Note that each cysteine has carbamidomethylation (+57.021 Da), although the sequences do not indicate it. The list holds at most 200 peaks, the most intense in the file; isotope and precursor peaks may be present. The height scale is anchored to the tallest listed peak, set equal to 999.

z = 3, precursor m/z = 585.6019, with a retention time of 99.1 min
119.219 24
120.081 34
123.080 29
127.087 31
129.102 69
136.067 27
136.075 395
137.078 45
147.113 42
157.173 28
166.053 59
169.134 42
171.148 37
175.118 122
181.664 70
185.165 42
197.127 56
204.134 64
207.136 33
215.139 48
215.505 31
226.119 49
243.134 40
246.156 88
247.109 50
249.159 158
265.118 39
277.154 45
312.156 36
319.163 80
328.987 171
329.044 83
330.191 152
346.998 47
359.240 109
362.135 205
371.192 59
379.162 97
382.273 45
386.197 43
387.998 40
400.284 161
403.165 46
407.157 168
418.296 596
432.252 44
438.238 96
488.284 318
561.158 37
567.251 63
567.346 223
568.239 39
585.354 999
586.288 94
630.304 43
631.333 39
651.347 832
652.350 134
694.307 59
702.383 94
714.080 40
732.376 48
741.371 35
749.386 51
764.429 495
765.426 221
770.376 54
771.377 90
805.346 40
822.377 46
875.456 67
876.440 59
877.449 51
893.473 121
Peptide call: LEQINDGYQDM(ox)LN(deam)GK
Estimated confidence: 90%
Lower-ranked matches: none
Modified residues: oxidation on M11 and deamidation on N13; Monoisotopic mass: 1753.7829 Da; Mass error: +0.6 ppm; Bonds covered: 9 of 14; Precursor neutral mass: 1753.784 Da
Fragment ions:
y_1-H2O	129.10
imm Y	136.08
imm Y M+1	137.08
y_1	147.11
y_2	204.13
a_2	215.14
b_2	243.13
y_3	319.16
b_3	371.19
y_4	432.25
y_6	694.31
b_7	770.38
y_7-NH3	805.35
y_7	822.38

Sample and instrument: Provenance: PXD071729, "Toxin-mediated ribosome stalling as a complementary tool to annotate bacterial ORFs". Source organism: Mycobacterium tuberculosis H37Rv. Enzyme used for proteolysis: trypsin. Instrument: Orbitrap Eclipse.